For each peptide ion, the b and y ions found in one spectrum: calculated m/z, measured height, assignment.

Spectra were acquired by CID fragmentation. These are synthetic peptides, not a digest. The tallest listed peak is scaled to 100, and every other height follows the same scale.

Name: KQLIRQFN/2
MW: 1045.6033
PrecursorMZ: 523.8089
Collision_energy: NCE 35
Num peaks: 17
242.168 2 b4++
257.161 7 b2
280.129 4 y2
370.245 7 b3
384.248 5 b6++
395.732 1 y6++
408.188 3 y3
457.782 55 b7++
459.761 8 y7++
483.329 8 b4
564.289 26 y4
639.430 7 b5
677.373 35 y5
767.489 5 b6
790.457 88 y6
914.557 5 b7
918.516 100 y7

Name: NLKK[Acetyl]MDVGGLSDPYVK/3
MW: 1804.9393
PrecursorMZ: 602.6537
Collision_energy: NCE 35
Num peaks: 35
228.134 4 b2
329.191 1 b5++
356.229 2 b3
386.705 4 b6++
411.224 5 y7++
436.239 21 b7++
439.735 3 y8++
464.750 20 b8++
468.245 12 y9++
493.260 20 b9++
506.297 22 y4
517.779 13 y10++
526.335 4 b4
549.802 84 b10++
575.293 6 y11++
593.318 25 b11++
621.324 24 y5
640.813 2 y12++
650.832 23 b12++
657.375 8 b5
699.358 2 b13++
708.356 100 y6
725.866 2 y13++
772.402 14 b6
780.890 10 b14++
789.913 14 y14++
821.440 20 y7
830.424 38 b15++
846.455 4 y15++
871.471 16 b7
878.462 27 y8
928.492 6 b8
935.483 43 y9
985.514 9 b9
1034.552 1 y10

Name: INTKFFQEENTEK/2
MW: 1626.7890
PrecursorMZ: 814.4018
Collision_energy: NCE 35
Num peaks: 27
276.155 3 y2
377.203 10 y3
439.199 27 y7++
440.240 6 b7++
457.277 28 b4
491.246 25 y4
504.761 1 b8++
569.282 2 b9++
586.267 14 y9++
604.345 26 b5
620.289 31 y5
626.304 2 b10++
650.314 7 y10++
700.838 5 y11++
741.349 5 b12++
749.331 65 y6
751.414 35 b6
757.860 91 y12++
877.390 39 y7
879.472 22 b7
1008.515 15 b8
1024.458 93 y8
1137.557 15 b9
1171.527 100 y9
1251.600 7 b10
1352.648 6 b11
1481.691 12 b12

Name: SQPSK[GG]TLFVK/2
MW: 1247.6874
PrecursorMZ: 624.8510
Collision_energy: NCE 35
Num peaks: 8
216.098 6 b2
393.250 1 y3
502.264 2 b8++
517.306 100 y8++
607.381 2 y5
1003.521 1 b8
1033.604 32 y8
1102.589 2 b9

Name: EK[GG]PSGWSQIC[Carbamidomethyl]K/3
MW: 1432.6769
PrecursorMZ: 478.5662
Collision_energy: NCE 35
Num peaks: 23
147.113 9 y1
186.598 3 b2++
274.647 4 y4++
307.143 18 y2
318.163 37 y5++
372.188 9 b2
400.190 16 b6++
411.202 18 y6++
420.228 39 y3
439.713 5 y7++
443.706 14 b7++
469.241 9 b3
507.736 9 b8++
531.755 31 y9++
548.286 28 y4
556.273 4 b4
564.278 12 b9++
613.294 3 b5
635.318 100 y5
644.293 35 b10++
652.824 2 y10++
799.373 7 b6
821.397 1 y6